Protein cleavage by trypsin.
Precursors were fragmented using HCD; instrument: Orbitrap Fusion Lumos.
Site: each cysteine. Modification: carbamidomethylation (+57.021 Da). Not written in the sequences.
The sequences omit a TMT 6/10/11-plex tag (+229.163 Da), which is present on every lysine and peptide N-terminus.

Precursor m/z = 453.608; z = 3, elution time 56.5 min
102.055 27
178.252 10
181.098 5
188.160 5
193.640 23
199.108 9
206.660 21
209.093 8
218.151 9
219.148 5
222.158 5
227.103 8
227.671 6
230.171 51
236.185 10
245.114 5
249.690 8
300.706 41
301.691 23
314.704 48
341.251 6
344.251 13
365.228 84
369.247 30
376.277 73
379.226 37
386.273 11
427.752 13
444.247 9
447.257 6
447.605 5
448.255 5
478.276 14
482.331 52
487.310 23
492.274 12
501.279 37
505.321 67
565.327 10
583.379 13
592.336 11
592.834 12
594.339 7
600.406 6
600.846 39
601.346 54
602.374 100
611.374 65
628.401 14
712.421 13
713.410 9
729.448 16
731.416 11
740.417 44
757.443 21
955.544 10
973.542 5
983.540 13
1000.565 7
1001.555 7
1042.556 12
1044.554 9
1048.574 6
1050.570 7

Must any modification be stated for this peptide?
No, none.

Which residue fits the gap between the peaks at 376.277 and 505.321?
Between the peaks lies a gap of 129.044, matching glutamate (E), for which the residue mass is 129.043.

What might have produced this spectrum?
  RIEEPEK	0.98

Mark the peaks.
102.055,imm. E
193.640,b1 2+
199.108,internal-EP-CO
209.093,internal-EP-H2O
227.103,internal-EP
230.171,whole tag
301.691,y3 2+
314.704,b3 2+
376.277,y1
379.226,b4 2+
386.273,b1
427.752,b5 2+
447.605,precursor-H2O 3+
482.331,b2-NH3
487.310,y2-H2O
492.274,b6 2+
505.321,y2
600.406,a3
602.374,y3
611.374,b3-NH3
628.401,b3
713.410,y4-H2O
729.448,a4
731.416,y4
740.417,b4-NH3
757.443,b4
955.544,a6
973.542,y6
983.540,b6

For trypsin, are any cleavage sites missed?
The peptide has 1, after R1.

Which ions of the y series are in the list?
y1, y2, y3, y4 and y6.

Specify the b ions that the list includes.
b1, b3, b4, b5 and b6.